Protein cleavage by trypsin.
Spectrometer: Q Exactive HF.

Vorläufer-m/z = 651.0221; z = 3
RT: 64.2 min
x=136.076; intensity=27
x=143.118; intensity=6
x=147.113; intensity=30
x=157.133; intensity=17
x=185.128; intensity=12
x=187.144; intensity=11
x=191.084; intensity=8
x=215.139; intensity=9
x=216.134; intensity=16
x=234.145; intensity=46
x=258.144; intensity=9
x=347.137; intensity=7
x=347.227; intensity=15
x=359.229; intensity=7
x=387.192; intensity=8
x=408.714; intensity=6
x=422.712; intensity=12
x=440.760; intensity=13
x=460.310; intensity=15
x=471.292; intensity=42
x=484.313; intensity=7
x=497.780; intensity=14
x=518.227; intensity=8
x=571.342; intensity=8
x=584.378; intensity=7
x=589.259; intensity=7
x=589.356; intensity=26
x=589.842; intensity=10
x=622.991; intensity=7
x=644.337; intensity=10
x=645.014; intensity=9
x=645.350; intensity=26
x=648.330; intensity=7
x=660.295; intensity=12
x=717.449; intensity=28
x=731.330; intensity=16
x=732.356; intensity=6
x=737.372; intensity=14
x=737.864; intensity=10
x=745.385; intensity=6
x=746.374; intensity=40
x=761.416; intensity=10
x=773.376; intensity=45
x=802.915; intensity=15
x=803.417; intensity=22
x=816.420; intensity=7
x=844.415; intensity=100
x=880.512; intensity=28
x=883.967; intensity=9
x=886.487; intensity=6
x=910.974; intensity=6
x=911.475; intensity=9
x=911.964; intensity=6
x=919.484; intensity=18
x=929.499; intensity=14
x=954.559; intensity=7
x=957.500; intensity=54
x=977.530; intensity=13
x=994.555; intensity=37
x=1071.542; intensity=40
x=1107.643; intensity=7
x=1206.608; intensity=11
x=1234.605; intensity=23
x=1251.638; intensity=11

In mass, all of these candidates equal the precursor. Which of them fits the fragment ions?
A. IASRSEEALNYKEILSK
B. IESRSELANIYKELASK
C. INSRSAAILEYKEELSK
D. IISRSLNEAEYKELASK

IASRSEEALNYKEILSK, candidate A. Tally of matched b and y ions: 26 for A, 3 for B, 5 for C and 3 for D.

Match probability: 99%
Annotation: y1 (147.113), y2 (234.145), y3 (347.227), y4 (460.310), y5 (589.356), y6 (717.449), y6++ (359.229), y7 (880.512), y7++ (440.760), y8 (994.555), y8++ (497.780), y9 (1107.643), y10++ (589.842), y15++ (883.967), y16++ (919.484), b2 (185.128), b6 (644.337), b7 (773.376), b7++ (387.192), b8 (844.415), b8++ (422.712), b9 (957.500), b10 (1071.542), b11 (1234.605), b13++ (746.374), b14++ (802.915), y2-H2O (216.134), y5-H2O (571.342), y8-NH3 (977.530), y16-NH3++ (910.974), b13-H2O++ (737.372), b13-NH3++ (737.864), a2 (157.133), a7 (745.385), a8 (816.420), a9 (929.499), a11 (1206.608), precursor-H2O+++ (645.014), precursor-NH3+++ (645.350), int. KE (258.144), int. KEIL (484.313), immonium Y (136.076), b14++ 13C (803.417), y16-NH3++ 13C (911.475)
Further peaks fit a co-eluting peptide: M[Oxidation]AQELQIPVQK [z=2] - b3 (347.137), y4 (471.292), y5 (584.378), y8 (954.559)